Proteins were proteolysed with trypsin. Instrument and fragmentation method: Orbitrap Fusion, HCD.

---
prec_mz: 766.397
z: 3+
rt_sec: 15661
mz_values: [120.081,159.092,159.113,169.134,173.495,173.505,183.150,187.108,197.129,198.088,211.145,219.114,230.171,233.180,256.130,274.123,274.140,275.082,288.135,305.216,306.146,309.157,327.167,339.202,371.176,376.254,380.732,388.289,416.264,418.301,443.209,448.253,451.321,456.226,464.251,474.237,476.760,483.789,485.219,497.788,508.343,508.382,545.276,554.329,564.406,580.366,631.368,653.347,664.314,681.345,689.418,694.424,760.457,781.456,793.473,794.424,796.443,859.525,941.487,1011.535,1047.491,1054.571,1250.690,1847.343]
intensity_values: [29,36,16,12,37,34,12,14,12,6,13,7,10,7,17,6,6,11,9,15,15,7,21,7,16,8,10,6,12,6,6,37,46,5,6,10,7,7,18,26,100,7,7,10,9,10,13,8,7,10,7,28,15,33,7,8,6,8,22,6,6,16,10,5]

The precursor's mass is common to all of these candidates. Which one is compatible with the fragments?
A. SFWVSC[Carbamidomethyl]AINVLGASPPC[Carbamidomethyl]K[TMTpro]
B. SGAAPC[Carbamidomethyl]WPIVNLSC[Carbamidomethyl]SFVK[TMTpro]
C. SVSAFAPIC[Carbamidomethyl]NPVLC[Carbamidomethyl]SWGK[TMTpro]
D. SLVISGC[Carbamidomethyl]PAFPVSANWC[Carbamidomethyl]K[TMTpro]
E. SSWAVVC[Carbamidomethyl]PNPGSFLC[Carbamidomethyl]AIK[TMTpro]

C.

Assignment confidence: 99%
Identified fragments: {"imm. F": 120.081, "imm. W": 159.092, "a2": 159.113, "int. PV-28": 169.134, "int. PI-28": 183.150, "b2": 187.108, "int. PV": 197.129, "int. PI": 211.145, "int. AF": 219.114, "b3-18": 256.130, "int. IC[Carbamidomethyl]": 274.123, "b3": 274.140, "int. C[Carbamidomethyl]N": 275.082, "int. SAF-18": 288.135, "tag ion": 305.216, "int. SAF": 306.146, "b4-18": 327.167, "y3-17(2+)": 339.202, "int. PIC[Carbamidomethyl]": 371.176, "y1": 451.321, "b5-18": 474.237, "int. PIC[Carbamidomethyl]N": 485.219, "y2": 508.343, "b6-18": 545.276, "int. PIC[Carbamidomethyl]NPV": 681.345, "y3": 694.424, "y4": 781.456, "y5": 941.487, "b10": 1047.491, "y6": 1054.571, "y8": 1250.690}